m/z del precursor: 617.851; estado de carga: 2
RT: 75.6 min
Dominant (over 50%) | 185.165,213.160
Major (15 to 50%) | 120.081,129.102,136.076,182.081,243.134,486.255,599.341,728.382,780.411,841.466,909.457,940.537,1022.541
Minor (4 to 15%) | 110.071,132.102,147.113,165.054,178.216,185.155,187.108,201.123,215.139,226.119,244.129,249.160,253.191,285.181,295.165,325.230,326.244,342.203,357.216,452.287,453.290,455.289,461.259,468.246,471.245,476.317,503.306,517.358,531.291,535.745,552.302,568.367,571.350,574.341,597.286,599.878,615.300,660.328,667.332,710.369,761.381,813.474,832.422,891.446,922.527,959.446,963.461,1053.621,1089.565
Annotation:
Imm-Y: 136.08
y1: 182.08
a2: 185.17
b2: 213.16
int. IE-CO: 215.14
int. IE: 243.13
int. DK: 244.13
y2: 295.17
b3: 326.24
int. VIE: 342.20
int. LDK: 357.22
b4: 455.29
int. IELD: 471.25
int. ELDK: 486.26
y4: 552.30
b5: 568.37
y5: 667.33
y6: 780.41
y7-H2O: 891.45
y7: 909.46
b8-H2O: 922.53
b8: 940.54
y8: 1022.54
b9: 1053.62
ID: LVIELDKELY (very strong)
Chemical formula: C58H95N11O18 | Cleavages seen: 7 of 9 | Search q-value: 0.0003 | Taxon: Homo sapiens | Measured neutral mass: 1233.687 Da | Order not fixed by the main ion series: L1-V2, K7-E8

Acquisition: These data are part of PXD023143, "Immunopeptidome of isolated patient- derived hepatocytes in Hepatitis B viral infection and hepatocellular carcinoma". Derived from Homo sapiens. Recorded for this sample: extract: HLA-I bound peptides (immunoprecipitation). Undigested sample; no protease applied. Run on Orbitrap Fusion Lumos, fragmented with HCD.